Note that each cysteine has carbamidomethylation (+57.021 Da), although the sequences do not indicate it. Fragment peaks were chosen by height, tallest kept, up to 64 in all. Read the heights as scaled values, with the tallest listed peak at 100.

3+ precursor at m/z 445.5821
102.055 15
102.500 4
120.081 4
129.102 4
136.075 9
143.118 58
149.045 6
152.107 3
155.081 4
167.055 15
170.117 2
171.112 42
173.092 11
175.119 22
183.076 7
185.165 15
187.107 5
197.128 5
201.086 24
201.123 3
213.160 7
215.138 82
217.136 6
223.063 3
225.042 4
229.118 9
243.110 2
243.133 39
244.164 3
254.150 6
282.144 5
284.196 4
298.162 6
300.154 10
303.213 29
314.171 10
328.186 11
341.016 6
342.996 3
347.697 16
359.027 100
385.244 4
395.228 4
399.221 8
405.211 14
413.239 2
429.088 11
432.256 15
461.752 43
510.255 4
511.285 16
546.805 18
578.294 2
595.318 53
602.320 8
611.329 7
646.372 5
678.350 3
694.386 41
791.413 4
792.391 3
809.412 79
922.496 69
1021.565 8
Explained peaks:
m/z 175.119: y1
m/z 303.213: y2
m/z 432.256: y3
m/z 595.318: y4
m/z 298.162: y4^2
m/z 694.386: y5
m/z 347.697: y5^2
m/z 809.412: y6
m/z 405.211: y6^2
m/z 922.496: y7
m/z 461.752: y7^2
m/z 1021.565: y8
m/z 511.285: y8^2
m/z 546.805: y9^2
m/z 611.329: y10^2
m/z 243.133: b2
m/z 314.171: b3
m/z 413.239: b4
m/z 578.294: y4-NH3
m/z 792.391: y6-NH3
m/z 602.320: y10-H2O^2
m/z 395.228: b4-H2O
m/z 215.138: a2
m/z 385.244: a4
m/z 143.118: AV-CO internal
m/z 171.112: AV internal
m/z 173.092: EA-CO internal
m/z 183.076: EA-H2O internal
m/z 185.165: VL-CO internal
m/z 201.086: EA internal
m/z 201.123: LD-CO internal
m/z 213.160: VL internal
m/z 229.118: LD internal
m/z 282.144: EAV-H2O internal
m/z 284.196: AVL internal
m/z 300.154: EAV internal
m/z 328.186: VLD internal
m/z 399.221: AVLD internal
m/z 102.055: E immonium
m/z 136.075: Y immonium
Putative peptide: LEAVLDVYEKR (confidence 99%)
Mods: none; Molecular formula: C60H99N15O19; Calculated monoisotopic mass: 1333.7242 Da; Precursor error: +0.2 ppm; Bonds covered: 10 of 10; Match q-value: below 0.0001; Organism: Marchantia polymorpha; Neutral mass: 1333.724 Da; Order not shown by the fragments: none

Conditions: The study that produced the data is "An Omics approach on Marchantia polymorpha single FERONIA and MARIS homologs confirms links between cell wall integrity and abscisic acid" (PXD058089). The specimen is from Marchantia polymorpha. The sample: run type: fraction series; material: thallus with rhizoids; pooled conditions: Tak-1, Tak-2, Mpfer-1, Mpmri-1; extract: strong cation exchange fractionation; fraction: SCX fraction 8. Cleavage enzyme: trypsin. The instrument in this experiment was Q Exactive Plus; ions were fragmented by HCD.